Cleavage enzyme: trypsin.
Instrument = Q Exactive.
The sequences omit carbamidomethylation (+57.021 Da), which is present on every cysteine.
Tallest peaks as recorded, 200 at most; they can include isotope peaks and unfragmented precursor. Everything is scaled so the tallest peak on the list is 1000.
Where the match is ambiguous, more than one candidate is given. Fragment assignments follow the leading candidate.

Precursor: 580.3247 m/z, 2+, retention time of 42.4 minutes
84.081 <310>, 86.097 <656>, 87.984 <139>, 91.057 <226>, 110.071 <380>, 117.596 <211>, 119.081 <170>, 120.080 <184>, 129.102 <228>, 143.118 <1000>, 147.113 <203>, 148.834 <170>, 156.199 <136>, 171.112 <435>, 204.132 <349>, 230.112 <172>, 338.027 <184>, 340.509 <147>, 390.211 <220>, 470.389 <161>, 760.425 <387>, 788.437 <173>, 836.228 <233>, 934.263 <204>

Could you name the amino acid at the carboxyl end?
That is lysine (K).

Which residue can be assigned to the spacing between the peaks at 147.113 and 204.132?
A difference of 57.019 is observed; it matches glycine (G), residue mass 57.021.

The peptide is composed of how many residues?
A total of 11 residues.

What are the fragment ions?
147.113 -> y1; 204.132 -> y2; 390.211 -> y3; 760.425 -> y7; 171.112 -> b2; 129.102 -> y1-18; 143.118 -> a2; 230.112 -> internal TQ; 84.081 -> K-17 immonium; 86.097 -> L/I immonium

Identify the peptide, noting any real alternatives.
AVTQGTIVWGK (high)